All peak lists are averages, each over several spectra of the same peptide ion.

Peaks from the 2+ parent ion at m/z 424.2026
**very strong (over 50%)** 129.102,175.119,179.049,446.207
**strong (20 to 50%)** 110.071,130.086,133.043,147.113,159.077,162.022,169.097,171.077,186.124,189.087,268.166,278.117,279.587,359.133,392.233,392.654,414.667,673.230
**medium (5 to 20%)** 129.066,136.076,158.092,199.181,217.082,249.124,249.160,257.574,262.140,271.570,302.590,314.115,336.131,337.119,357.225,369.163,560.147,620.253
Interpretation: TDGKPAVC[+57.0215]
Chance of being right: 99%
Modifications: carbamidomethylation on C8; Source protein: Acetolactate synthase isozyme 1 large subunit (ilvB, P08142); Position in protein: 73-80; Species: Escherichia coli; Residues whose order the peaks leave open: T1-D2, G3-K4, P5-A6
Peak labels: {"Imm-C(cam)": 133.04, "y1": 179.05, "a2": 189.09, "b2": 217.08, "int(PAV)": 268.17, "y2": 278.12, "y4": 446.21}

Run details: In terms of species, the sample is from Escherichia coli. Fragmentation by HCD.